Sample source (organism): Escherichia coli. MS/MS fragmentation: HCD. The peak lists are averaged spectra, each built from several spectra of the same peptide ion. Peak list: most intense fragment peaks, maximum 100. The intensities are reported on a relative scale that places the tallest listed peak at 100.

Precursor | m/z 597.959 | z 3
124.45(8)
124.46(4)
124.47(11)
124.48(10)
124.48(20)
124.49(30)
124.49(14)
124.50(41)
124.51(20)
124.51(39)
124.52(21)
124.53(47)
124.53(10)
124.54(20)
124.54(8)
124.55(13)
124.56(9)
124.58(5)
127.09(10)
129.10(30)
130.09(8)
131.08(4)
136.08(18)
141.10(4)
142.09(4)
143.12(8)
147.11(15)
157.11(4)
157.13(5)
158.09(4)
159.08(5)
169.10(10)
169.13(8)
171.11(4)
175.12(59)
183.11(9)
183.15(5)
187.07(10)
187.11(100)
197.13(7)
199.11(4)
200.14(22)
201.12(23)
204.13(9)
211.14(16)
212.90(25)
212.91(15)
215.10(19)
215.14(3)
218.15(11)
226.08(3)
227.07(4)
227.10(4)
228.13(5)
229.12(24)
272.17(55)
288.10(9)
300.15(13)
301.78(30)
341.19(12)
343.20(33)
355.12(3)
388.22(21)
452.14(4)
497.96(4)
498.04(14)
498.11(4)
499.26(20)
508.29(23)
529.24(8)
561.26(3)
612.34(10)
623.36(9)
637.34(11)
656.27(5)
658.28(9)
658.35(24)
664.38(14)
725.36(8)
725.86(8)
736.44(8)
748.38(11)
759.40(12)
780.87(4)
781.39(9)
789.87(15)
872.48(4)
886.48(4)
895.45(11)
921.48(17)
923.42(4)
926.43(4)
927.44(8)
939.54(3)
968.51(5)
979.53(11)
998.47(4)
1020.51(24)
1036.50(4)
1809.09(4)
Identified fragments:
129.10	y1-H2O+
658.35	y5+
229.12	b2+
201.12	a2+
147.11	y1+
300.15	b3+
759.40	y6+
130.09	y1-NH3+
872.48	y7+
First choice: VEAVM(ox)AGMDITPEREK (low); VEAVMAGM(ox)DITPEREK (very low)
The fragments leave the site open.
Species: Escherichia coli